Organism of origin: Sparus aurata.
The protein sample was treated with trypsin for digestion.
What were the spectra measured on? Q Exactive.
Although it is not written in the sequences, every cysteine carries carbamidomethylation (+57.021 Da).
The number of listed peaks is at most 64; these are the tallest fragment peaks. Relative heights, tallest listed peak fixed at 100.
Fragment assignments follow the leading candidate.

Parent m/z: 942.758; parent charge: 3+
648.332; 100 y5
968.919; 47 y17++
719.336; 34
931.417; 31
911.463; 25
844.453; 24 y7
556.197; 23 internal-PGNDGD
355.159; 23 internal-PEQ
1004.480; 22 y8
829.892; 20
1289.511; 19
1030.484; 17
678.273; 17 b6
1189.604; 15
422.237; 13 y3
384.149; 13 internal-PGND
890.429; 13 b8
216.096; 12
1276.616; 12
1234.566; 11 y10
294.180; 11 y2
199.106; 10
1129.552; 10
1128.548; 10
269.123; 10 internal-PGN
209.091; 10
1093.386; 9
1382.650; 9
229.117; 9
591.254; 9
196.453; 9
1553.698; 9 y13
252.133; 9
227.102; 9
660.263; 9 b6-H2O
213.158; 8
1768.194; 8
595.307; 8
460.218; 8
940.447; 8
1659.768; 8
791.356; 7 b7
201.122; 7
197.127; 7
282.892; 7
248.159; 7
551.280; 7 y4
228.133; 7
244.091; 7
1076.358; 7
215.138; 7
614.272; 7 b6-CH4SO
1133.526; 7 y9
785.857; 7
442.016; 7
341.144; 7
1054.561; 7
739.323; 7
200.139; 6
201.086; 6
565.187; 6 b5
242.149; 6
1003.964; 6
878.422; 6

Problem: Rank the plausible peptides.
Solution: SSEM(ox)NILVPGNDGDFTECPVPEQFK, probability 99%

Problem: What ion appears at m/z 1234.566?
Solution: Identity of m/z 1234.566: y10 - the last 10 residues (TECPVPEQFK), charge 1+.